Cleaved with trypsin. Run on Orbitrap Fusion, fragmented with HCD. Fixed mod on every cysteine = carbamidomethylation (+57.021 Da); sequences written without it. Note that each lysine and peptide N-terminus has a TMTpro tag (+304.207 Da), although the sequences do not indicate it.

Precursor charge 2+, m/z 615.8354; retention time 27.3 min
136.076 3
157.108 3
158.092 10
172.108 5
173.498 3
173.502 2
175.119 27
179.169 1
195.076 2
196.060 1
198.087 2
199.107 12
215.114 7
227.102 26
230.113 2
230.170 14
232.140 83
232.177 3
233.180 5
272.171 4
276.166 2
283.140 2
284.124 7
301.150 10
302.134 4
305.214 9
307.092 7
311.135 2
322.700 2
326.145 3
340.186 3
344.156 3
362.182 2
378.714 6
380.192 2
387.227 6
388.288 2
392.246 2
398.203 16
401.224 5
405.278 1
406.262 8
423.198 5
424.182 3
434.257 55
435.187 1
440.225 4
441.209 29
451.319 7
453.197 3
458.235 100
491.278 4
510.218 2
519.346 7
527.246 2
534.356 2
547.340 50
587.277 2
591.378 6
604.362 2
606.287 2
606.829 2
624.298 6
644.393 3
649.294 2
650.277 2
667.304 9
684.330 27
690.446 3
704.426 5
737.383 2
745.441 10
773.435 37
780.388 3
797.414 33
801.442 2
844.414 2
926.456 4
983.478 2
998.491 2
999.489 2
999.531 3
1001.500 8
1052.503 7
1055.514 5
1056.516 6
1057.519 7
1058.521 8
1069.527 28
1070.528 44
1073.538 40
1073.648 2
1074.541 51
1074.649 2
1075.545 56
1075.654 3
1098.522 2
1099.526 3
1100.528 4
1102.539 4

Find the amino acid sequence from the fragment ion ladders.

With a charge of 2+, the precursor at m/z 615.8354 amounts to 1229.656 Da as a neutral molecule.

y ladder from the C-terminus, baseline water + proton = 19.018:
y1 175.119: +156.101 = R
y2 232.140: +57.021 = G
y4 458.235: +226.095 = a mass that would fit E + P
y5 587.277: +129.042 = E
y6 684.330: +97.053 = P
y7 797.414: +113.084 = L/I
Last y -> MH+ (whole peptide): 433.25 = E with the terminal +304.21

b series from the N-terminal end, starting value H+ (1.007):
b1 434.257: +433.250 = E with the terminal +304.21
b2 547.340: +113.083 = L/I
b3 644.393: +97.053 = P
b4 773.435: +129.042 = E
b6 999.531: +226.096 = a mass that would fit E + P
Subtracting water and the last b ion from MH+: 213.12 = a mass that would fit G + R, or N + V

The steps fix ELPE{226.096}GR, where a mass stands for residues that they leave open. Read L as L or I.

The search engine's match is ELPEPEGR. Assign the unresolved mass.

226.096 = PE (calculated 226.095)
Peptide mass: 1229.658 Da (calculated).

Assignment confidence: 0.99
Assigned peaks:
157.108,y1-H2O
158.092,y1-NH3
175.119,y1
199.107,PE-CO internal
215.114,y2-NH3
227.102,PE internal
232.140,y2
284.124,PEG internal
305.214,cleaved tag
340.186,LPE internal
344.156,y3-NH3
406.262,a1
434.257,b1
440.225,y4-H2O
441.209,y4-NH3
453.197,PEPE internal
458.235,y4
510.218,PEPEG internal
519.346,a2
547.340,b2
587.277,y5
606.829,p-H2O++
644.393,b3
667.304,y6-NH3
684.330,y6
745.441,a4
773.435,b4
780.388,y7-NH3
797.414,y7
999.531,b6